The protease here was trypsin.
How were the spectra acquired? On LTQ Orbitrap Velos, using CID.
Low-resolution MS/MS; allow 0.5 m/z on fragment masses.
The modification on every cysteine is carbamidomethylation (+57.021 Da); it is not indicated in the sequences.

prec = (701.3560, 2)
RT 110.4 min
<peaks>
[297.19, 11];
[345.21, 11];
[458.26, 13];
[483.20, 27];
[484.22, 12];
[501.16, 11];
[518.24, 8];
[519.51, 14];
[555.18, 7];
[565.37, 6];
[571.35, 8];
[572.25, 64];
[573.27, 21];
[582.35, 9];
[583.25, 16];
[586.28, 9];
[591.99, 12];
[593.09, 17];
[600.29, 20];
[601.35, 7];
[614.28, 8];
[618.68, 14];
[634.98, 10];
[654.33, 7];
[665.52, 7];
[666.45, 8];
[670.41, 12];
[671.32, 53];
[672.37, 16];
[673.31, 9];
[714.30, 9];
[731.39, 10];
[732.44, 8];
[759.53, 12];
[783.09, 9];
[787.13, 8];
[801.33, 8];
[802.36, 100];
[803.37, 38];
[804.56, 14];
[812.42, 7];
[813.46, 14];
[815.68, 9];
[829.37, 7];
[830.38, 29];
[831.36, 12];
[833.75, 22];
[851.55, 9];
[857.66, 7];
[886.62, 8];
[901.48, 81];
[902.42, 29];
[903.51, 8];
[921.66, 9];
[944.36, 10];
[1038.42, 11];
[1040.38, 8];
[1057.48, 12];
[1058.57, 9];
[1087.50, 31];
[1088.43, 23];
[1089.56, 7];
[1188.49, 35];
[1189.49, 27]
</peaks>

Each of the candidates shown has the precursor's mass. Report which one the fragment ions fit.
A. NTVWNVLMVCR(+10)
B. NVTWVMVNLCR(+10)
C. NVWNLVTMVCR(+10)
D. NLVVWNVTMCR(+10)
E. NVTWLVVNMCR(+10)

Option B. Count of matched b and y ions: 7 for A, 14 for B, 3 for C, 2 for D and 8 for E.

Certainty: very strong
Fragment assignments:
y(2)	345.21
y(3)	458.26
y(4)	572.25
y(5)	671.32
y(6)	802.36
y(7)	901.48
y(8)	1087.50
y(9)	1188.49
b(4)	501.16
b(5)	600.29
b(6)	731.39
b(7)	830.38
b(8)	944.36
b(9)	1057.48
y(4)-NH3	555.18
y(5)-NH3	654.33
b(3)-H2O	297.19
b(4)-H2O	483.20
b(5)-H2O	582.35
b(5)-NH3	583.25
b(6)-NH3	714.30
b(7)-H2O	812.42
b(7)-NH3	813.46
y(4) 13C	573.27
b(5) 13C	601.35
y(5) 13C	672.37
y(6) 13C	803.37
b(7) 13C	831.36
y(7) 13C	902.42
b(9) 13C	1058.57
y(8) 13C	1088.43
y(9) 13C	1189.49